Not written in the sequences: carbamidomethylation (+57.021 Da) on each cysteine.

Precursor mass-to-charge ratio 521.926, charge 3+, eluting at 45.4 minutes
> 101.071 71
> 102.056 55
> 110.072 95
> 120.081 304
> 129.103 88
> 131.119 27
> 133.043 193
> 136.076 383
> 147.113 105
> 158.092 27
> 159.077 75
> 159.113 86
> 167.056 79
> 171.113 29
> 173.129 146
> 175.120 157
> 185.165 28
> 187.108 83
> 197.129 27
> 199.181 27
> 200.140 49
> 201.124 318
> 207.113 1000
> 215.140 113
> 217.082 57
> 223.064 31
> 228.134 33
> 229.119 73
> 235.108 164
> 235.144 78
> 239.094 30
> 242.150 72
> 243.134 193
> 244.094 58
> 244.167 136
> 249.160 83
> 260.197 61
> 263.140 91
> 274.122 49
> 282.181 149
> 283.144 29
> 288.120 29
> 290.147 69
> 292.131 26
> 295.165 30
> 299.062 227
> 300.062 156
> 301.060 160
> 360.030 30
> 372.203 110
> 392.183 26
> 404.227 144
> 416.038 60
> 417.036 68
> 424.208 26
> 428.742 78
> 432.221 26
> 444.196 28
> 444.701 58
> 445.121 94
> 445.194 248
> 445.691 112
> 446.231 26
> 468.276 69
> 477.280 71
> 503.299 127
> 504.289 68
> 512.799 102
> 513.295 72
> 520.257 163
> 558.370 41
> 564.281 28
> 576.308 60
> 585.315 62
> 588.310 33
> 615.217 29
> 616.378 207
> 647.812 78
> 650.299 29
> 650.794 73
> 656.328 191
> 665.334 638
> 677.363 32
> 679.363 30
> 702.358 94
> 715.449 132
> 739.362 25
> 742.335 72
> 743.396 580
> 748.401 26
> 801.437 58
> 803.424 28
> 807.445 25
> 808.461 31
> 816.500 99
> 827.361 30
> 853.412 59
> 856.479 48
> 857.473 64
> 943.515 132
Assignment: SFCTDHTVLVQTR
Match probability: 0.99
Elemental formula: C66H106N20O22S
Backbone bonds with an ion: 9 of 12
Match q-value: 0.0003
Protein match: Fibronectin (FN1, P02751)
Neutral mass: 1562.756 Da
Order not shown by the fragments: S1-F2, T4-D5, Q11-T12
Ions assigned: 101.071: imm. Q | 110.072: imm. H | 120.081: imm. F | 133.043: imm. C(cam) | 158.092: y1-NH3 | 175.120: y1 | 207.113: a2 | 235.108: b2 | 404.227: y3 | 468.276: y8-H2O(2+) | 477.280: y8(2+) | 503.299: y4 | 576.308: y10-H2O(2+) | 585.315: y10(2+) | 616.378: y5 | 656.328: y11-H2O(2+) | 665.334: y11(2+) | 715.449: y6 | 816.500: y7

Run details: Origin (species): Homo sapiens. Protease for the digest: trypsin. MS/MS on Q Exactive, fragmentation by HCD.